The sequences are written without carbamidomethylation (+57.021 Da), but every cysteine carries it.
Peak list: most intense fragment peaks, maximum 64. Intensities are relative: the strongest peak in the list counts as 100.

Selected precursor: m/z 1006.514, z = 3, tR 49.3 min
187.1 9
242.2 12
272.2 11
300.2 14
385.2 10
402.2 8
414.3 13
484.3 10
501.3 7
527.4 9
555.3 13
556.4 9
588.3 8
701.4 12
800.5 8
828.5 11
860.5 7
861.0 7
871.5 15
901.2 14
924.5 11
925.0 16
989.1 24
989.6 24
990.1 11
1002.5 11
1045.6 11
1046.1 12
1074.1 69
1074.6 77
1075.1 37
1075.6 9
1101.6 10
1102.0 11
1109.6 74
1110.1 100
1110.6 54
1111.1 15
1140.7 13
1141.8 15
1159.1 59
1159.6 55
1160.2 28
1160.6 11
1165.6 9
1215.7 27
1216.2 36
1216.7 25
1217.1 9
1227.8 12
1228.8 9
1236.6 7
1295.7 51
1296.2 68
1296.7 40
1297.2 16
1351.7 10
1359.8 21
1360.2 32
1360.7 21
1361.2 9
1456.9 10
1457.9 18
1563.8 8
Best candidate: DAIQCLVAGIEQRPTEAYSSPAQFLPR
Match confidence: 99%
Mods: only the fixed ones; Formula: C132H209N37O42S; Matched intensity: 35%; Backbone bonds with an ion: 18 of 26; Protein match: Abortive phage infection protein C-terminal domain-containing protein (Nmar_1444, A9A3S8); Organism: Nitrosopumilus maritimus; Measured neutral mass: 3016.520 Da
Peaks accounted for:
187.1 b2
272.2 y2
300.2 b3
385.2 y3
588.3 b5
701.4 b6
800.5 b7
828.5 y7
860.5 y15^2
871.5 b8
924.5 y16^2
989.1 y17^2
1002.5 y9
1045.6 y18^2
1074.1 y19^2
1109.6 y20^2
1159.1 y21^2
1165.6 y10
1215.7 y22^2
1236.6 y11
1295.7 y23^2
1359.8 y24^2
1563.8 y14

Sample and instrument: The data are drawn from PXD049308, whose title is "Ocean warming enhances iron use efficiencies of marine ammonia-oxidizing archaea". The sample was prepared from Nitrosopumilus maritimus SCM1. Recorded for this sample: strain: SCM1; material: whole cells; medium: trace metal clean medium with 1 mM ammonia. Protease used: trypsin. Data were collected on Orbitrap Fusion. Fragment masses are of low resolution, good to about 0.5 m/z.